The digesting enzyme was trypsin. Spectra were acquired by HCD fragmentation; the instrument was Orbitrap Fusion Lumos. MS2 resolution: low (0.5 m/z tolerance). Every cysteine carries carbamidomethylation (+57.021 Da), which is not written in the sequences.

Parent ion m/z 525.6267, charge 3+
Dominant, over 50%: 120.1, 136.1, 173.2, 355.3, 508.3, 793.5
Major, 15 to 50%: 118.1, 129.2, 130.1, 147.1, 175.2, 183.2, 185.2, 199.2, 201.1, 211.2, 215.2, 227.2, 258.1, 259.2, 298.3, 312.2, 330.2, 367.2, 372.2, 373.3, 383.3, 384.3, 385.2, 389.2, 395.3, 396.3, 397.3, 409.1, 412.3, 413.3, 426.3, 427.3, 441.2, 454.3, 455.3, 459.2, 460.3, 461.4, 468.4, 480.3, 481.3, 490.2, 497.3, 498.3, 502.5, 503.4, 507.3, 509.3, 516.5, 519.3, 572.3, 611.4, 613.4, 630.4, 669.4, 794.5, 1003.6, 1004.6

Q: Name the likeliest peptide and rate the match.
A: SLEEIPLYQELLK (99%)

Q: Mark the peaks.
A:
136.1: immonium Y
173.2: a2+
355.3: y3-H2O+
793.5: y6+
502.5: y8++ or y4+
201.1: b2+
129.2: y1-H2O+
459.2: b4+
794.5: y6+ isotope
147.1: y1+
630.4: y5+
183.2: b2-H2O+
1003.6: y8+
373.3: y3+
613.4: y5-NH3+
441.2: b4-H2O+
312.2: b3-H2O+
330.2: b3+
669.4: b6+
572.3: b5+
1004.6: y8+ isotope